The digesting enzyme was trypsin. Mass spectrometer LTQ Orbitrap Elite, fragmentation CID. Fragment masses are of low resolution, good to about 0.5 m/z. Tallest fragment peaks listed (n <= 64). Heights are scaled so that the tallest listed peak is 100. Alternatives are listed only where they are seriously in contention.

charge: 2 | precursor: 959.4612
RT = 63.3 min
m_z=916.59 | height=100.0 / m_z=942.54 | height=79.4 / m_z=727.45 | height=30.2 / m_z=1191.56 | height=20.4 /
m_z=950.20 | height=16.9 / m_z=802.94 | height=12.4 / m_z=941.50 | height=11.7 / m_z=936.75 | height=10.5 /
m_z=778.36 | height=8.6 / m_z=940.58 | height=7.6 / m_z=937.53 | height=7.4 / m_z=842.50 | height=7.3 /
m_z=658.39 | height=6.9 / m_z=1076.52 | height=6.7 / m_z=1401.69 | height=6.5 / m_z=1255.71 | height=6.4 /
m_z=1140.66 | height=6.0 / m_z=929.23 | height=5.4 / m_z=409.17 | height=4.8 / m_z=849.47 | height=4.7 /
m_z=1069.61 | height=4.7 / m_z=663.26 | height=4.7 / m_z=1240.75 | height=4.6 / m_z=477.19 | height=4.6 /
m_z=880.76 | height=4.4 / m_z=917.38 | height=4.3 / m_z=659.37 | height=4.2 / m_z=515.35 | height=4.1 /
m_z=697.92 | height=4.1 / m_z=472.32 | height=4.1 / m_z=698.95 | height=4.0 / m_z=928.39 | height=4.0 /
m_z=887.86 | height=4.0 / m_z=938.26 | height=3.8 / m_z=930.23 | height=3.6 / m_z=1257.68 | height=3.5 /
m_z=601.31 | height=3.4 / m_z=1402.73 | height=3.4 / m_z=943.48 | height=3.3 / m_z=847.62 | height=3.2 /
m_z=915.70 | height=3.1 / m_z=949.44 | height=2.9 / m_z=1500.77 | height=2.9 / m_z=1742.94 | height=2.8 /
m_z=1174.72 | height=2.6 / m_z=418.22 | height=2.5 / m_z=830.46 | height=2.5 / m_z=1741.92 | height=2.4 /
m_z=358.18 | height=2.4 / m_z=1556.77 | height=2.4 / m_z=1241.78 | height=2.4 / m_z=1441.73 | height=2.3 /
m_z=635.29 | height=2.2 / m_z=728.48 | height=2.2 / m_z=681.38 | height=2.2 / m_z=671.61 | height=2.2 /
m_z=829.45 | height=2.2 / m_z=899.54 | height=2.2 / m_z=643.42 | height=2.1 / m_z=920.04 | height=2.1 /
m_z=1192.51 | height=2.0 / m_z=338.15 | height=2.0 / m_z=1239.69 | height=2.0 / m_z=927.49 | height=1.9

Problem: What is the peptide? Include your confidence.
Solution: [-17.0265]-QLHDWDANLDPLVENR
Estimated confidence: 99%

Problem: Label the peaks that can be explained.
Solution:
y3	418.22
y6	727.45
y7	842.50
y9	1069.61
y10	1140.66
y11	1255.71
y12	1441.73
y13	1556.77
y14++	847.62
b4	477.19
b5	663.26
b6	778.36
b7	849.47
b9	1076.52
b10	1191.56
b12	1401.69
b13	1500.77
a5	635.29
p-H2O++	950.20
y6 M+1	728.48
b10 M+1	1192.51
b12 M+1	1402.73

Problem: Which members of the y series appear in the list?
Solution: y3, y6, y7, y9, y10, y11, y12, y13 and y14.